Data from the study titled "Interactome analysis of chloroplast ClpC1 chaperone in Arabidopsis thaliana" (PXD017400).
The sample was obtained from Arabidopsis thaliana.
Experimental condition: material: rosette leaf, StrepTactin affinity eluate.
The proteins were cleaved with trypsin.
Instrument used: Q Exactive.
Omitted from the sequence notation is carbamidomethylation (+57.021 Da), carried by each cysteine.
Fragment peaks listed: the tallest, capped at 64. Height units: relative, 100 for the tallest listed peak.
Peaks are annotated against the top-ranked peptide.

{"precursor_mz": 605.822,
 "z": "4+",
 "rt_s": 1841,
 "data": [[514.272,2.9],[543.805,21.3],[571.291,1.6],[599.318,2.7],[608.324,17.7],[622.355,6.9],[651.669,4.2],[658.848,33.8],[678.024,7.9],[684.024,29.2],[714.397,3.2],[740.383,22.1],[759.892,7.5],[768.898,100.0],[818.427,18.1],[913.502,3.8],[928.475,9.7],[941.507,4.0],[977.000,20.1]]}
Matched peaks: 543.81 is y10++, 608.32 is y11++, 658.85 is y12++, 740.38 is y13++, 768.90 is y14++, 818.43 is y15++, 928.48 is y17++, 977.00 is y18++, 651.67 is y18+++, 684.02 is y19+++, 622.36 is b7, 941.51 is b10, 714.40 is y6-NH3, 599.32 is y11-H2O++, 759.89 is y14-H2O++, 571.29 is internal PPGYVG
Rank 1: LIGSPPGYVGYTEGGQLTEAVRR
Chance of being right: 90%
Chemical formula: C107H170N30O34 | Matched intensity: 95% | Cleavages seen: 10 of 22 | Order not shown by the fragments: L1-S4, G14-R23